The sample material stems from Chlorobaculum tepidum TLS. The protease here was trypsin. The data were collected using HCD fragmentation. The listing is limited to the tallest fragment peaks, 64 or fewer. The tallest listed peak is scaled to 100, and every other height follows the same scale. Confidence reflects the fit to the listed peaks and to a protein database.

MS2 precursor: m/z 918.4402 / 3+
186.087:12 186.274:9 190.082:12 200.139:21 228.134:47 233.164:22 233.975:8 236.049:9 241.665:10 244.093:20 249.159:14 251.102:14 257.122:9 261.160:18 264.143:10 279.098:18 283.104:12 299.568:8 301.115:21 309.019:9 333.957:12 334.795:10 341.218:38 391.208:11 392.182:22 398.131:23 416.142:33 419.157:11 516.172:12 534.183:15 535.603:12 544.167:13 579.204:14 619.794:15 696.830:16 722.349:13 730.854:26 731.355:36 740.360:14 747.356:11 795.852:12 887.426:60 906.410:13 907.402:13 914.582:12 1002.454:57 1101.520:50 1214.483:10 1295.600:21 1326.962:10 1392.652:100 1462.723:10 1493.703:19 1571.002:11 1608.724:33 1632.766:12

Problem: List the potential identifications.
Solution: DGQDYILNLIDTPGHVDFSYEVSR
Assignment confidence: high, 99%

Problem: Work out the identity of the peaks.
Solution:
740.360  y6
887.426  y7
1002.454  y8
1101.520  y9
619.794  y10²⁺
1295.600  y11
1392.652  y12
696.830  y12²⁺
1493.703  y13
747.356  y13²⁺
1608.724  y14
301.115  b3
416.142  b4
579.204  b5
722.349  y6-H2O
283.104  b3-H2O
398.131  b4-H2O
186.087  int. GQ
200.139  int. LN-CO
228.134  int. LN
244.093  int. QD
251.102  int. SY
279.098  int. DY
341.218  int. ILN
391.208  int. PGHV
392.182  int. DYI